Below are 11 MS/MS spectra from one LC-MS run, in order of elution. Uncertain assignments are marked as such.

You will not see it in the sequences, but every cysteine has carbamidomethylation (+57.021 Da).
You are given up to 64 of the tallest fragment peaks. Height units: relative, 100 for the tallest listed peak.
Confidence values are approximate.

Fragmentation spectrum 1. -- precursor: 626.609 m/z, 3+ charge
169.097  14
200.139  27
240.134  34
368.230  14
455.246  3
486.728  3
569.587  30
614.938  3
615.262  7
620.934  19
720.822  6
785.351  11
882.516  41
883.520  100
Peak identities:
486.728	y10++
569.587	y16+++
620.934	parent-NH3+++
720.822	y14++
785.351	y15++
Sequence: NGHETETHGSHSGDGLSR, probability 60%
Measured neutral mass: 1876.805 Da

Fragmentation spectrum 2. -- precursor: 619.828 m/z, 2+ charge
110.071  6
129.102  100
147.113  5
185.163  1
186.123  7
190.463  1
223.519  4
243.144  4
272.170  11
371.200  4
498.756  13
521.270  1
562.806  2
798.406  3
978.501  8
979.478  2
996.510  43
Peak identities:
110.071	imm H
129.102	y1-H2O
147.113	y1
186.123	int(GK)
243.144	b3
371.200	y3
498.756	y9++
562.806	y10++
798.406	y7
978.501	y9-H2O
979.478	y9-NH3
996.510	y9
Sequence: GGKPTAQLDSHK, probability 90%
Mods: none
Calculated mass: 1237.6415 Da
Source protein: Lipoprotein (PP_5648, A0A140FWK0)
Position in protein: 26-37
Measured neutral mass: 1237.641 Da

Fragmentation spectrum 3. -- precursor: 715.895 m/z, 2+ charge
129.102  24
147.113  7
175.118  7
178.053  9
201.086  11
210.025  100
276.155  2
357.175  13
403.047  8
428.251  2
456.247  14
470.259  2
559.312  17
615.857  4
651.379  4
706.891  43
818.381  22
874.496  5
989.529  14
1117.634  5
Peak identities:
175.118	y1
201.086	b2
428.251	int(AIKD)
559.312	y9++
615.857	y10++
651.379	y11++
706.891	parent-H2O++
874.496	y7
989.529	y8
1117.634	y9
Sequence: EAIKDSKLELER, probability 98%
Mods: none
Calculated mass: 1429.7777 Da
Source protein: OmpA family protein (PP_1128, Q88NS6)
Position in protein: 124-135
Measured neutral mass: 1429.775 Da

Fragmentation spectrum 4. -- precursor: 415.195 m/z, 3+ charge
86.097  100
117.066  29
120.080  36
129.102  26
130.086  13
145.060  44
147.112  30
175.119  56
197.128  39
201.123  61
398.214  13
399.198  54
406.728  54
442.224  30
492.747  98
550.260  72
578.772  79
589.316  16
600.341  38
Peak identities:
117.066	a2
120.080	imm F
145.060	b2
175.119	y1
442.224	y6++
492.747	y7++
550.260	y8++
578.772	y9++
589.316	y4-H2O
Sequence: SGDTFEEFRR, probability 95%
Mods: none
Calculated mass: 1242.5629 Da
Source protein: Leucine-responsive regulatory protein (lrp, Q88CB0)
Position in protein: 85-94
Measured neutral mass: 1242.563 Da

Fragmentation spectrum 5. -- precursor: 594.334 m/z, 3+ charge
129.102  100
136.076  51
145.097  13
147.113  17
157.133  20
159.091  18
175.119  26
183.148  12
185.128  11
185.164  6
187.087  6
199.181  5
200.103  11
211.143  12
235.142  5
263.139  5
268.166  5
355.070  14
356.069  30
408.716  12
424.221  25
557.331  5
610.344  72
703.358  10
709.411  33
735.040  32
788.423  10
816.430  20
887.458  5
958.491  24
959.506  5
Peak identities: nothing assigned
Sequence: no reliable match
Measured neutral mass: 1779.980 Da

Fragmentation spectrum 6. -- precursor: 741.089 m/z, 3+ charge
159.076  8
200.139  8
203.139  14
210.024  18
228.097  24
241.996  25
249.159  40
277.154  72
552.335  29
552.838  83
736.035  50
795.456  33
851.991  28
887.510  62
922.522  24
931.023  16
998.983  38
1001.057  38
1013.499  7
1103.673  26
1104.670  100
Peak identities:
203.139	y2
795.456	b15++
851.991	b16++
887.510	b17++
922.522	b18-NH3++
931.023	b18++
1001.057	b20-H2O++
Sequence: VKLTGPAPLALERQDLASASAL, probability 60%
Measured neutral mass: 2220.245 Da

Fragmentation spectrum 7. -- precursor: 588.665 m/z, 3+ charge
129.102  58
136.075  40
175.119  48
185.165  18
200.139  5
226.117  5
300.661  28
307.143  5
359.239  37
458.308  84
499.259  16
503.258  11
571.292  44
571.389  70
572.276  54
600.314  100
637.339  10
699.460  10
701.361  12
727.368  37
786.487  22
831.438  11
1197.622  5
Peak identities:
175.119	y1
200.139	b2
359.239	y3
458.308	y4
571.389	y5
699.460	y6
786.487	y7
831.438	b8
Sequence: AKFLDQAGFSQLVLAR, probability 99%
Mods: none
Calculated mass: 1762.9730 Da
Source protein: Peptidase (ydcP, Q88H64)
Position in protein: 127-142
Measured neutral mass: 1762.973 Da

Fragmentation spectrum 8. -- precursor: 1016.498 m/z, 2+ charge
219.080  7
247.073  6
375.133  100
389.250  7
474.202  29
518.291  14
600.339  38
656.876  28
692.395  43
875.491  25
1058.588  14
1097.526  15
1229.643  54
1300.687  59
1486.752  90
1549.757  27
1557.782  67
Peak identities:
219.080	a2
247.073	b2
375.133	b3
389.250	y3
474.202	b4
518.291	y4
1058.588	y9
1229.643	y11
1300.687	y12
1486.752	y14
1557.782	y15
Sequence: DMQVAGEAGNGEQLLETLR as its M+1 isotope, probability 90%
Mods: none
Calculated mass: 2029.9739 Da
Measured neutral mass: 2030.981 Da (M+1 peak)

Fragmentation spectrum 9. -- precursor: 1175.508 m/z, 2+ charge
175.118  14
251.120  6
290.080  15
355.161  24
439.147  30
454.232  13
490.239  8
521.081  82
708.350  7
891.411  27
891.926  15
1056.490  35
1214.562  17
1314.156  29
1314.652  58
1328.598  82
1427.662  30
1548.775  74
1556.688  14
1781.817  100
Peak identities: nothing assigned
Sequence: unassigned
Measured neutral mass: 2349.001 Da

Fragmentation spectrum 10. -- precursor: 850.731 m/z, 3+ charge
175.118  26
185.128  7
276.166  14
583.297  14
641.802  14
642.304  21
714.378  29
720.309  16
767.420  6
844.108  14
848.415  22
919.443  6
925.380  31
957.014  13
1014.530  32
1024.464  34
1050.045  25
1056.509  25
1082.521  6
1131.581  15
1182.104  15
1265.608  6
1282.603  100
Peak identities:
175.118	y1
276.166	y2
641.802	y11++
642.304	y11++ isotope
720.309	y6
848.415	y7
919.443	y8
1082.521	y9
1282.603	y11
Sequence: RFPTYM[Oxidation]DVLEEAYAKADEETR, probability 90%
Mods: oxidation on M6
Calculated mass: 2549.1744 Da
Source protein: HDOD domain-containing protein (M8C81_15820, A0AAW5HNH6)
Position in protein: 136-156
Measured neutral mass: 2549.171 Da

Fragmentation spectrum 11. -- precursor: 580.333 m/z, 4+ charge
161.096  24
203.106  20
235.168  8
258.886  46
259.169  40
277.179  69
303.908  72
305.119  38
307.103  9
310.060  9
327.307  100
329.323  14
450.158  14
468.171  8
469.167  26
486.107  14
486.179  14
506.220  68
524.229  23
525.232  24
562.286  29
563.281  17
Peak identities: nothing assigned
Sequence: unidentified
Measured neutral mass: 2317.303 Da

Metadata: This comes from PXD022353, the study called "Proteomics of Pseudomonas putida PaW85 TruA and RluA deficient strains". Sample organism: Pseudomonas putida KT2440. Cleaved with trypsin. Instrument for these spectra: LTQ Orbitrap XL.